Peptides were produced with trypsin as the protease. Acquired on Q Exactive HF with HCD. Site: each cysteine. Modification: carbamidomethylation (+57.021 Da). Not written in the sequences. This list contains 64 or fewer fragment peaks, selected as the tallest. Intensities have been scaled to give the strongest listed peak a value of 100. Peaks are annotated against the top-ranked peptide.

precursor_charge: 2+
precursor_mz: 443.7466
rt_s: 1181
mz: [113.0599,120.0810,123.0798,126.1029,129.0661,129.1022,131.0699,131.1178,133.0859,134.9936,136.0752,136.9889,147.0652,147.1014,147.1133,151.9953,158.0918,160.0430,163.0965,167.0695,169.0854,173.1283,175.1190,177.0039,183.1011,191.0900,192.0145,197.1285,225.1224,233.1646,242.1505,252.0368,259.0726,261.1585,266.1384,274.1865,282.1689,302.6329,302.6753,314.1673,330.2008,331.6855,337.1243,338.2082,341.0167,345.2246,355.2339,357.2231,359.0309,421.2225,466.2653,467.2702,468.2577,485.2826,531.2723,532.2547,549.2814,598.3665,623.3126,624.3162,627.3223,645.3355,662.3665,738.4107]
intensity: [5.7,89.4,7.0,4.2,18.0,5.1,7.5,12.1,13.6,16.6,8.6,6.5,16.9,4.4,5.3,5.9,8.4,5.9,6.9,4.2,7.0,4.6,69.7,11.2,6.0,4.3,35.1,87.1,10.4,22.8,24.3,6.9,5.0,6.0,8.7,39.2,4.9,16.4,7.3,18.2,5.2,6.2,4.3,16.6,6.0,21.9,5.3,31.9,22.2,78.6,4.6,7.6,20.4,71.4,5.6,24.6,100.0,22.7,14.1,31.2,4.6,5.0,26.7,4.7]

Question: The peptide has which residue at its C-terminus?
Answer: That is arginine (R).

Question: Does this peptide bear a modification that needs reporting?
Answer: Yes, it is modified: cyclisation to pyroglutamate on the N-terminus and oxidation on M5.

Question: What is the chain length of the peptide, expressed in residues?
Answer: Number of residues: 7.

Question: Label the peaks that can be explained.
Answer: y1 = 175.1190; y2 = 274.1865; y3 = 421.2225; y4 = 549.2814; y5 = 662.3665; y5++ = 331.6855; b2 = 225.1224; b3 = 338.2082; b4 = 466.2653; y1-NH3 = 158.0918; y3-CH4SO = 357.2231; y4-CH4SO = 485.2826; y4-H2O = 531.2723; y4-NH3 = 532.2547; y5-CH4SO = 598.3665; y5-NH3 = 645.3355; a2 = 197.1285; int LQ = 242.1505; int ILQ = 355.2339

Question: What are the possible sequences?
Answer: (-17.03)-QILQM(+15.99)VR (prob. 99%)

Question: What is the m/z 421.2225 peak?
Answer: Identity of m/z 421.2225: y3 - the last 3 residues (MVR), charge 1+.